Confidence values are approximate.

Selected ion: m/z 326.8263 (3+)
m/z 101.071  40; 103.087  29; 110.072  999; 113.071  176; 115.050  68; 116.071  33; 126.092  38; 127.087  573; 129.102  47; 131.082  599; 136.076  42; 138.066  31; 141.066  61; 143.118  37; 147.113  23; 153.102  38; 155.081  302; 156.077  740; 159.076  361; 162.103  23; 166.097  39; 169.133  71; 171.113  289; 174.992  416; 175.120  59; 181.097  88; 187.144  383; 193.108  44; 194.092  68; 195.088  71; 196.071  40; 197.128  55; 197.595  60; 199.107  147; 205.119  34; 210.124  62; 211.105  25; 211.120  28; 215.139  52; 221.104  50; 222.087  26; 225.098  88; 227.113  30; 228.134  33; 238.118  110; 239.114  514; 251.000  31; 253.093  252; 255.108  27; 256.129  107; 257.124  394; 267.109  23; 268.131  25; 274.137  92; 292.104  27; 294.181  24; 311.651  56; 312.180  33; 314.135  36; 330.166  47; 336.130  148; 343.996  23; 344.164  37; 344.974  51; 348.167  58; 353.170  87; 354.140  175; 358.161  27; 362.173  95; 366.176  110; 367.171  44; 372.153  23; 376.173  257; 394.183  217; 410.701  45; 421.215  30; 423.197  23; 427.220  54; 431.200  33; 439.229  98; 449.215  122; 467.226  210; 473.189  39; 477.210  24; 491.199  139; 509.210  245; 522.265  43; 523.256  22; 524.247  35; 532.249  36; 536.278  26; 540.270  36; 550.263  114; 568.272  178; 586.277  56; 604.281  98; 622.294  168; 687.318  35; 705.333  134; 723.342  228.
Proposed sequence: TGPTLDHTH
Chance of being right: 0.99
Lower-ranked matches: none
Chemical formula: C41H63N13O15
Theoretical neutral mass: 977.4567 Da
Mass error: +0.4 ppm
Termini: one end was not made by the enzyme
What each peak is: 110.072 Imm-H, 156.077 y1+, 131.082 a2+, 127.087 GP-CO internal, 239.114 y2-H2O+, 257.124 y2+, 187.144 TL-CO internal, 159.076 b2+, 155.081 GP internal, 171.113 PT-CO internal, 376.173 y3-H2O+, 253.093 DH internal, 509.210 y4+, 723.342 y6+, 394.183 y3+, 467.226 TLDH internal, 354.140 DHT internal, 622.294 y5+, 336.130 DHT-H2O internal, 199.107 PT internal, 491.199 y4-H2O+, 705.333 y6-H2O+, 366.176 LDH internal, 238.118 b3-H2O+, 256.129 b3+, 604.281 y5-H2O+, 362.173 y6++, 274.137 y7+++, 181.097 PT-H2O internal, 225.098 DH-CO internal, 353.170 y6-H2O++, 141.066 b2-H2O+, 197.595 y3++, 311.651 y5++, 197.128 TL-H2O internal, 427.220 PTLD internal, 215.139 TL internal, 330.166 TLD internal, 410.701 y7++, 228.134 a3+, 138.066 y1-H2O+, 255.108 y4++

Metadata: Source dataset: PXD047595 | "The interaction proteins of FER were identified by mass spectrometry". Source species: Arabidopsis thaliana. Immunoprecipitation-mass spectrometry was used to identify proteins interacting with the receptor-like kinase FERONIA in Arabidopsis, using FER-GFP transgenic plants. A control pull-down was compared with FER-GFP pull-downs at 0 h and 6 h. The sample: genotype: FER-GFP transgenic; treatment: FER-GFP pull-down. The peptides result from digestion with trypsin. Peptides were fragmented with HCD and the spectra were recorded on Q Exactive Plus.